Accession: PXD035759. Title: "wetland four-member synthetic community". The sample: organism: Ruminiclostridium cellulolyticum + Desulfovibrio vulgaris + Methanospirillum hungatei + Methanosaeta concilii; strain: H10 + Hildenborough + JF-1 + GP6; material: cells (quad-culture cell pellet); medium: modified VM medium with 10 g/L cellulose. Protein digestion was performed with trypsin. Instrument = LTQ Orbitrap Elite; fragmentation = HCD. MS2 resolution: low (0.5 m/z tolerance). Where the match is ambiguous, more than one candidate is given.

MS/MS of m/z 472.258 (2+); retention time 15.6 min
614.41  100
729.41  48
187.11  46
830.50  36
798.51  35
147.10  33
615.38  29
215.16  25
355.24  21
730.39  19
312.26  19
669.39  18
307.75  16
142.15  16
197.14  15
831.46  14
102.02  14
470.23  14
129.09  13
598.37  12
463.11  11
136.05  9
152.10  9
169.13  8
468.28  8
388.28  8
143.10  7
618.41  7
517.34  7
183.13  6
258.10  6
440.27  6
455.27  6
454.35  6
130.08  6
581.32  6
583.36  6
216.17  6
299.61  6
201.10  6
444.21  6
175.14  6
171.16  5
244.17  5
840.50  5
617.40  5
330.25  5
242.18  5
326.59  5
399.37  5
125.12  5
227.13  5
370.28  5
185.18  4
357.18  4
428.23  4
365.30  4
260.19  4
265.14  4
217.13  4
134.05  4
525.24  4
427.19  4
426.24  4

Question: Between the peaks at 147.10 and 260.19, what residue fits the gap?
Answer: Spacing 113.09 -> leucine or isoleucine (L/I), residue mass 113.08.

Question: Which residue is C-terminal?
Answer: Lysine (K).

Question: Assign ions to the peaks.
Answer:
  147.10 y1
  260.19 y2
  388.28 y3
  517.34 y4
  614.41 y5
  307.75 y5^2
  729.41 y6
  365.30 y6^2
  830.50 y7
  215.16 b2
  330.25 b3
  427.19 b4
  129.09 y1-H2O
  242.18 y2-H2O
  370.28 y3-H2O
  197.14 b2-H2O
  312.26 b3-H2O
  187.11 a2
  463.11 precursor-H2O^2
  615.38 y5 13C
  730.39 y6 13C
  831.46 y7 13C

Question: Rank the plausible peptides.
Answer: LTDPEQIK [confident]

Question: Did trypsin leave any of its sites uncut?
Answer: None were missed.

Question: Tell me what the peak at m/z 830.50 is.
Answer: m/z: 830.50 | Ion: y7 | Description: the last 7 residues (TDPEQIK), charge 1+

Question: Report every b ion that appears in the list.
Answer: b2, b3 and b4.